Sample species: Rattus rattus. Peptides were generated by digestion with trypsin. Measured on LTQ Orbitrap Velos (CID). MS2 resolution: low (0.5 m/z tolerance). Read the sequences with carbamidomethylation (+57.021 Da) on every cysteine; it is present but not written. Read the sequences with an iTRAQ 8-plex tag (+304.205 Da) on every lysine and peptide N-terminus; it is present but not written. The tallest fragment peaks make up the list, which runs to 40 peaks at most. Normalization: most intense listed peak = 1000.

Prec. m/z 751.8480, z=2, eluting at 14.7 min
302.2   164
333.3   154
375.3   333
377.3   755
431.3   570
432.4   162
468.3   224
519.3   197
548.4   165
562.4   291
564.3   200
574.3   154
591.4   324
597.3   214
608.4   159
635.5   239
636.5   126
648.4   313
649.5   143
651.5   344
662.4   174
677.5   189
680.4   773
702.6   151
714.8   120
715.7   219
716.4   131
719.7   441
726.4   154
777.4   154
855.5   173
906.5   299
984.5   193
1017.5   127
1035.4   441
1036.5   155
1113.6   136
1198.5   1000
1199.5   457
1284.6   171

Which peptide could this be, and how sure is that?
YEEEEEQSR, 0.99

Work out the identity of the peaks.
y4 519.3, y5 648.4, y6 777.4, y7 906.5, y8 1035.4, b1 468.3, b2 597.3, b3 726.4, b4 855.5, b5 984.5, b6 1113.6, y8-H2O 1017.5, y5 iso1 649.5, y8 iso1 1036.5

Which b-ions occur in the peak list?
b1, b2, b3, b4, b5 and b6.

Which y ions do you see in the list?
y4, y5, y6, y7 and y8.

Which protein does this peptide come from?
FACT complex subunit (Supt16h, D4A4J0, Rattus norvegicus), residues 1006 to 1014.

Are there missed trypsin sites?
None.